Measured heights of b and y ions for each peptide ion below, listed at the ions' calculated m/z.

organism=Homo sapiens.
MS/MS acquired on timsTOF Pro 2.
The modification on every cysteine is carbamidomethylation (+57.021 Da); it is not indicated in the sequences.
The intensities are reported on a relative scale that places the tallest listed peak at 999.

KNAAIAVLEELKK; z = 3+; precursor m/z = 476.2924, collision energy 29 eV
BEGIN PEAKS
mz:275.208; relInt:678; id:y2
mz:380.234; relInt:520; id:y6²⁺
mz:385.219; relInt:448; id:b4
mz:388.292; relInt:424; id:y3
mz:429.768; relInt:381; id:y7²⁺
mz:465.287; relInt:623; id:y8²⁺
mz:498.303; relInt:527; id:b5
mz:517.334; relInt:769; id:y4
mz:557.348; relInt:139; id:y10²⁺
mz:569.341; relInt:726; id:b6
mz:646.377; relInt:999; id:y5
mz:668.409; relInt:551; id:b7
mz:759.461; relInt:896; id:y6
mz:781.493; relInt:388; id:b8
mz:858.529; relInt:739; id:y7
mz:910.536; relInt:115; id:b9
mz:929.567; relInt:321; id:y8
mz:1039.578; relInt:484; id:b10
mz:1042.651; relInt:133; id:y9
mz:1113.688; relInt:248; id:y10
END PEAKS

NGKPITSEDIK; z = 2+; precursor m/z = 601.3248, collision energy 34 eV
BEGIN PEAKS
mz:375.224; relInt:387; id:y3
mz:504.266; relInt:301; id:y4
mz:591.298; relInt:315; id:y5
mz:692.346; relInt:508; id:y6
mz:805.430; relInt:585; id:y7
mz:827.426; relInt:211; id:b8
mz:902.483; relInt:999; id:y8
mz:942.453; relInt:239; id:b9
mz:1055.537; relInt:108; id:b10
END PEAKS

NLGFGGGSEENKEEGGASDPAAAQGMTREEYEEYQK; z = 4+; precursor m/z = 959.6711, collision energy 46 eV
BEGIN PEAKS
mz:228.134; relInt:673; id:b2
mz:285.156; relInt:459; id:b3
mz:432.224; relInt:683; id:b4
mz:438.235; relInt:571; id:y3
mz:489.246; relInt:693; id:b5
mz:546.267; relInt:683; id:b6
mz:567.277; relInt:652; id:y4
mz:603.289; relInt:907; id:b7
mz:696.320; relInt:530; id:y5
mz:781.843; relInt:693; id:y12²⁺
mz:860.874; relInt:530; id:b18²⁺
mz:916.910; relInt:826; id:y15²⁺
mz:948.406; relInt:846; id:b10
mz:1000.955; relInt:938; id:y17²⁺
mz:1002.432; relInt:92; id:b21²⁺
mz:1058.468; relInt:642; id:y18²⁺
mz:1101.984; relInt:398; id:y19²⁺
mz:1117.468; relInt:714; id:y8
mz:1137.499; relInt:754; id:b24²⁺
mz:1137.503; relInt:703; id:y20²⁺
mz:1166.013; relInt:999; id:y21²⁺
mz:1194.524; relInt:438; id:y22²⁺
mz:1259.045; relInt:805; id:y23²⁺
mz:1273.570; relInt:469; id:y9
mz:1323.567; relInt:571; id:y24²⁺
mz:1509.157; relInt:530; id:y27²⁺
END PEAKS

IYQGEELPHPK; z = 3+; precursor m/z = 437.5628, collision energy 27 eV
BEGIN PEAKS
mz:244.166; relInt:805; id:y2
mz:381.224; relInt:999; id:y3
mz:405.213; relInt:979; id:b3
mz:478.277; relInt:757; id:y4
mz:591.361; relInt:640; id:y5
mz:599.299; relInt:892; id:y10²⁺
mz:720.404; relInt:369; id:y6
mz:849.446; relInt:582; id:y7
mz:906.468; relInt:757; id:y8
END PEAKS

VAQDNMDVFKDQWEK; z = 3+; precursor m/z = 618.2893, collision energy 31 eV
BEGIN PEAKS
mz:462.235; relInt:552; id:y3
mz:540.280; relInt:905; id:y8²⁺
mz:590.293; relInt:739; id:y4
mz:663.313; relInt:895; id:y10²⁺
mz:705.320; relInt:572; id:y5
mz:720.335; relInt:770; id:y11²⁺
mz:774.309; relInt:728; id:b7
mz:777.848; relInt:770; id:y12²⁺
mz:833.415; relInt:759; id:y6
mz:841.878; relInt:999; id:y13²⁺
mz:877.396; relInt:552; id:y14²⁺
mz:980.484; relInt:489; id:y7
mz:1079.552; relInt:791; id:y8
mz:1194.579; relInt:406; id:y9
mz:1263.567; relInt:208; id:b11
mz:1439.662; relInt:437; id:y11
END PEAKS

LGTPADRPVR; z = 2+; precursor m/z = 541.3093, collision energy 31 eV
BEGIN PEAKS
mz:371.240; relInt:117; id:y3
mz:527.341; relInt:999; id:y4
mz:555.277; relInt:571; id:b6
mz:711.378; relInt:272; id:b7
mz:713.405; relInt:519; id:y6
mz:810.458; relInt:765; id:y7
mz:907.500; relInt:558; id:b9
mz:968.527; relInt:623; id:y9
END PEAKS

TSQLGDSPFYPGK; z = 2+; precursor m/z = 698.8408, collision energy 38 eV
BEGIN PEAKS
mz:301.187; relInt:437; id:y3
mz:317.146; relInt:324; id:b3
mz:464.250; relInt:165; id:y4
mz:487.251; relInt:165; id:b5
mz:602.278; relInt:139; id:b6
mz:689.310; relInt:576; id:b7
mz:708.372; relInt:516; id:y6
mz:795.404; relInt:999; id:y7
mz:910.430; relInt:60; id:y8
mz:967.452; relInt:344; id:y9
mz:1080.536; relInt:490; id:y10
mz:1096.495; relInt:132; id:b10
END PEAKS

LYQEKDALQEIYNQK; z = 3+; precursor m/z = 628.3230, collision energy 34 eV
BEGIN PEAKS
mz:275.171; relInt:67; id:y2
mz:277.155; relInt:250; id:b2
mz:389.214; relInt:837; id:y3
mz:405.213; relInt:270; id:b3
mz:424.711; relInt:547; id:b7²⁺
mz:461.735; relInt:614; id:y7²⁺
mz:534.256; relInt:797; id:b4
mz:552.278; relInt:682; id:y4
mz:662.351; relInt:628; id:b5
mz:665.362; relInt:742; id:y5
mz:666.346; relInt:304; id:b11²⁺
mz:675.357; relInt:364; id:y11²⁺
mz:739.878; relInt:851; id:y12²⁺
mz:777.378; relInt:770; id:b6
mz:794.404; relInt:999; id:y6
mz:803.907; relInt:283; id:y13²⁺
mz:804.899; relInt:459; id:b13²⁺
mz:848.415; relInt:716; id:b7
mz:885.439; relInt:830; id:y14²⁺
mz:922.463; relInt:580; id:y7
mz:961.499; relInt:236; id:b8
mz:1035.547; relInt:419; id:y8
mz:1089.557; relInt:128; id:b9
mz:1106.584; relInt:567; id:y9
mz:1218.600; relInt:398; id:b10
mz:1221.611; relInt:317; id:y10
mz:1349.706; relInt:351; id:y11
END PEAKS

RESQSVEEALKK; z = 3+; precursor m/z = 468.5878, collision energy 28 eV
BEGIN PEAKS
mz:275.208; relInt:557; id:y2
mz:286.151; relInt:778; id:b2
mz:294.640; relInt:999; id:b5²⁺
mz:359.211; relInt:414; id:y6²⁺
mz:452.261; relInt:663; id:y8²⁺
mz:459.329; relInt:492; id:y4
mz:501.242; relInt:871; id:b4
mz:588.274; relInt:814; id:b5
mz:588.372; relInt:528; id:y5
mz:629.325; relInt:350; id:b11²⁺
mz:687.342; relInt:64; id:b6
mz:717.414; relInt:913; id:y6
mz:816.385; relInt:400; id:b7
mz:816.483; relInt:178; id:y7
mz:903.515; relInt:271; id:y8
mz:945.427; relInt:414; id:b8
mz:1016.464; relInt:293; id:b9
mz:1129.548; relInt:507; id:b10
END PEAKS

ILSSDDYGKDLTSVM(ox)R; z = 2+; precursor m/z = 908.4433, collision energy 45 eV
BEGIN PEAKS
mz:508.255; relInt:658; id:y4
mz:516.266; relInt:999; id:b5
mz:609.302; relInt:417; id:y5
mz:722.387; relInt:797; id:y6
mz:837.413; relInt:948; id:y7
mz:965.508; relInt:708; id:y8
mz:1022.530; relInt:468; id:y9
mz:1094.500; relInt:480; id:b10
mz:1185.593; relInt:746; id:y10
mz:1502.679; relInt:809; id:y13
mz:1589.711; relInt:784; id:y14
END PEAKS

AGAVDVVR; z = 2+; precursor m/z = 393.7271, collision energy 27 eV
BEGIN PEAKS
mz:373.256; relInt:679; id:y3
mz:488.283; relInt:707; id:y4
mz:587.351; relInt:999; id:y5
mz:658.388; relInt:792; id:y6
mz:715.410; relInt:669; id:y7
END PEAKS